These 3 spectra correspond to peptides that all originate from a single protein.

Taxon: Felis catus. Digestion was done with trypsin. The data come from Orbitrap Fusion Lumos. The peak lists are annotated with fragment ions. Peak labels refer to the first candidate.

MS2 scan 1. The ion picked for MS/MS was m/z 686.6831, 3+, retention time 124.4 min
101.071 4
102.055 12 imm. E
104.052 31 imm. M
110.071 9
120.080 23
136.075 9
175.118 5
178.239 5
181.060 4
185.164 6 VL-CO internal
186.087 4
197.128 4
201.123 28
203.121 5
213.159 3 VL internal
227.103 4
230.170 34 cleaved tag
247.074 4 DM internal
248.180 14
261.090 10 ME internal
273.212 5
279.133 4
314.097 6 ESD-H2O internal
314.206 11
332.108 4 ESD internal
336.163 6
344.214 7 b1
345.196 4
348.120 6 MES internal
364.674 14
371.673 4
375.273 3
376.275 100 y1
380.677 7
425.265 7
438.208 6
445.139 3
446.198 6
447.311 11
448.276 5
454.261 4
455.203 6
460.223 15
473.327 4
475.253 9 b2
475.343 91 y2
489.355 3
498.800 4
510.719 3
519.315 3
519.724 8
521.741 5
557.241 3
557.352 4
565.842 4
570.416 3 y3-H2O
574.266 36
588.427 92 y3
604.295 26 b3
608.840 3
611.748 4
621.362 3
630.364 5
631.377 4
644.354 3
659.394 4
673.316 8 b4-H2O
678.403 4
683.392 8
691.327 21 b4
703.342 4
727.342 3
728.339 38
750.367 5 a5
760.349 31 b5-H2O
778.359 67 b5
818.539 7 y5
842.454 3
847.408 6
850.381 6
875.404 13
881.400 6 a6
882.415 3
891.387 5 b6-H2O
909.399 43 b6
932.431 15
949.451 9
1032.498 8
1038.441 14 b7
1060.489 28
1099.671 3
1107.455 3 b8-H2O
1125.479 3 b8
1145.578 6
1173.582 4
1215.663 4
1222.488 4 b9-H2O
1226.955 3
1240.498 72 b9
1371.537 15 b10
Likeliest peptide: (tmt)-NMESSMESDMVLVK(tmt) [very strong]

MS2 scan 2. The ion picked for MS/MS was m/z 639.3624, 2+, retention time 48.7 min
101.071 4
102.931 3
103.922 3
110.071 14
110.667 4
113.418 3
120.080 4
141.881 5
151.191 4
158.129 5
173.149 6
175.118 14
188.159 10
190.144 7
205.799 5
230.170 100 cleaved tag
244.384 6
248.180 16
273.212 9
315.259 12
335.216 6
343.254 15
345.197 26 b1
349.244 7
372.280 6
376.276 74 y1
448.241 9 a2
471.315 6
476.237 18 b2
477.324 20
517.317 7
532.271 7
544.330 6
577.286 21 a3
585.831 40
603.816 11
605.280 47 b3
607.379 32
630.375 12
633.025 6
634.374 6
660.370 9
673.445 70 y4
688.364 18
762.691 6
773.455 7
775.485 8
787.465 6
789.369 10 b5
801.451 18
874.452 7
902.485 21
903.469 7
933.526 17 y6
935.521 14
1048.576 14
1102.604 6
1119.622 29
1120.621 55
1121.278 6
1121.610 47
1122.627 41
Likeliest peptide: (tmt)-DMEPSIK(tmt) [strong]

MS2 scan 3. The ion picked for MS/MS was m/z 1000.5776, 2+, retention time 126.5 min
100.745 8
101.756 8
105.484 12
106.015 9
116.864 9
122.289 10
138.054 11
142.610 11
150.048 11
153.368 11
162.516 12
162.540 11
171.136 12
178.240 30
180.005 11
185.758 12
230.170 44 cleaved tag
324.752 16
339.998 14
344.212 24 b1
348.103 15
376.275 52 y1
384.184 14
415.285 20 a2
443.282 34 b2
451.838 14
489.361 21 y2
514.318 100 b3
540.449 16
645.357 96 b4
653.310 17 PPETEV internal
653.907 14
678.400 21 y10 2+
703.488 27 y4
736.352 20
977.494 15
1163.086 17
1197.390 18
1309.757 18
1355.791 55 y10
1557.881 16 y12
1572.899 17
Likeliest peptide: (tmt)-NVAMPPETEVTLIK(tmt) [very strong]

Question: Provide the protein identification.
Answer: Microtubule-associated protein (MAP4, A0ABI8AQJ9).